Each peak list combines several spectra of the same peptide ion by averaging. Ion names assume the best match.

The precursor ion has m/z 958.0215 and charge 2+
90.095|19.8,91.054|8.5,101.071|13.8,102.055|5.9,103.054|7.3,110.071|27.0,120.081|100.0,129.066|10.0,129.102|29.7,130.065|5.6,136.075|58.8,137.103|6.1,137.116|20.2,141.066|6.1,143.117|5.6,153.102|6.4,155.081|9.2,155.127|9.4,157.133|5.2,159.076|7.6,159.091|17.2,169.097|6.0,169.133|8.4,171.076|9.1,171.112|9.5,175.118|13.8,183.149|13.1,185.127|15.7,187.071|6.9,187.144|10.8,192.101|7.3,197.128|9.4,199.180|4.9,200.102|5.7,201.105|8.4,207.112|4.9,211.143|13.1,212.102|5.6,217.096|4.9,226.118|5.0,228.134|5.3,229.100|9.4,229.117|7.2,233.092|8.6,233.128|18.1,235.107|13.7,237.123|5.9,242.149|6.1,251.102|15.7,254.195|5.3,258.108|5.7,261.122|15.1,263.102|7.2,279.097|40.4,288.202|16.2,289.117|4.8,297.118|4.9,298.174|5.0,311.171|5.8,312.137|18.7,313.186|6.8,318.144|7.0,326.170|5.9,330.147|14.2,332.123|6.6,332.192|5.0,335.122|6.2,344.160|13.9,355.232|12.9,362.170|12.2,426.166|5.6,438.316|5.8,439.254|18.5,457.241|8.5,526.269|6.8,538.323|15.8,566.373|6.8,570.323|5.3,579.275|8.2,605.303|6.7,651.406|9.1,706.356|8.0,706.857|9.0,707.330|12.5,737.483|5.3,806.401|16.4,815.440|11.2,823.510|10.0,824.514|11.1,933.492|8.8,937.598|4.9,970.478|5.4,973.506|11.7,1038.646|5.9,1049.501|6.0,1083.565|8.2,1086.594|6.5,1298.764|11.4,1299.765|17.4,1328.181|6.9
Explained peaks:
332.19 → y3
605.30 → y5
815.44 → y7
973.51 → y9
1086.59 → y10
129.10 → y1-H2O
169.10 → b2-H2O
159.09 → immonium W
Top hit: SVPMTITVLGTPLSWNAK, probability 0.90
Explained intensity: 8%; Bonds covered: 5 of 17; Protein's organism: Escherichia coli; Residues the ladder does not order: S1-V8, G10-T11, P12-L13, S14-W15, N16-K18

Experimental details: Sample origin: Escherichia coli. Ions fragmented via HCD.